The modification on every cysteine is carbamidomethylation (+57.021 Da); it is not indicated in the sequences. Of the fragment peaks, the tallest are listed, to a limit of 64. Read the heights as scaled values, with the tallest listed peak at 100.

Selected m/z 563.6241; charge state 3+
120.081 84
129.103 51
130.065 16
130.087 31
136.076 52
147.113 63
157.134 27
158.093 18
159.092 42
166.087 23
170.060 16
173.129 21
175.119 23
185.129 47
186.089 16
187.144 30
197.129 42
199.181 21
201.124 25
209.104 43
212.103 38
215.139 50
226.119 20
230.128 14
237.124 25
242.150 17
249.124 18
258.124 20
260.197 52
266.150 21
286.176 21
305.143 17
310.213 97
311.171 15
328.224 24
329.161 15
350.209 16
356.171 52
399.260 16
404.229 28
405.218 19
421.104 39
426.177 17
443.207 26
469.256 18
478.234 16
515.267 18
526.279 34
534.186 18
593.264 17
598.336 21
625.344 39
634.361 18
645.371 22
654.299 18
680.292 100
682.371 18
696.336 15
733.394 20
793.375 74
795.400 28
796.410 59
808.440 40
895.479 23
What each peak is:
m/z 147.113: y1
m/z 404.229: y3
m/z 645.371: y5
m/z 808.440: y6
m/z 258.124: b2
m/z 329.161: b3
m/z 443.207: b4
m/z 654.299: b6
m/z 129.103: y1-H2O
m/z 130.087: y1-NH3
m/z 201.124: y2-NH3
m/z 515.267: y4-NH3
m/z 426.177: b4-NH3
m/z 230.128: a2
m/z 311.171: internal PNV
m/z 136.076: imm Y
m/z 159.092: imm W
Rank 1: WAANPNVQYLQWAK
Estimated confidence: 99%
Chemical formula: C80H113N21O20 | Theoretical neutral mass: 1687.8471 Da | Mass error: +2.0 ppm | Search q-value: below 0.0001 | Order not shown by the fragments: W1-A2, P5-N6, V7-Q8, L10-Q11, W12-A13

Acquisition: Proteins were digested with trypsin. Acquired with HCD fragmentation.